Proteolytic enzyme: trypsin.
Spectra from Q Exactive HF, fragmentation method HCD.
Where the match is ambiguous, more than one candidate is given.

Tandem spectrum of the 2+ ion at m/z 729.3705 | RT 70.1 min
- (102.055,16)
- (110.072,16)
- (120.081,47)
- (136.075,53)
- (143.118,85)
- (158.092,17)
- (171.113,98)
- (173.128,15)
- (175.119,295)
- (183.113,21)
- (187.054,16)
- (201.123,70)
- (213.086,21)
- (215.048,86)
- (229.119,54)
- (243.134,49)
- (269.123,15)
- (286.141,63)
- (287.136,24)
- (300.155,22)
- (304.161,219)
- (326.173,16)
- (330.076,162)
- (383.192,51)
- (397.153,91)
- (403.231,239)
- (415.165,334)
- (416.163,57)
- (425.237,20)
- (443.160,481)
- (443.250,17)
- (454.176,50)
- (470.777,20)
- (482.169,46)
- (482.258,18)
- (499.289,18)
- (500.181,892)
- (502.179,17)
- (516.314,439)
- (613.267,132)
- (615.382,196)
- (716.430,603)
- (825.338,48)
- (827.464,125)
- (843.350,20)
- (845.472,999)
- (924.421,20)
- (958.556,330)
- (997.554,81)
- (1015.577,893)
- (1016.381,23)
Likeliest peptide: C(+39.99)ADLGLETVLVER [likely]
Marked peaks:
845.472  y7
1015.577  y9
500.181  b5
716.430  y6
443.160  b4
516.314  y4
415.165  a4
958.556  y8
175.119  y1
403.231  y3
304.161  y2
615.382  y5
330.076  b3
613.267  b6
827.464  y7-H2O
171.113  int LG
215.048  b2
143.118  int LG-CO
201.123  int TV
286.141  int DLG
229.119  int DL
243.134  int LE
825.338  b8-H2O
482.169  b5-H2O
287.136  y2-NH3
300.155  int ADL
183.113  int TV-H2O
924.421  b9-H2O
470.777  y8-H2O²⁺
843.350  b8
499.289  y4-NH3
158.092  y1-NH3
443.250  int LETV
187.054  a2
102.055  imm E
173.128  int TV-CO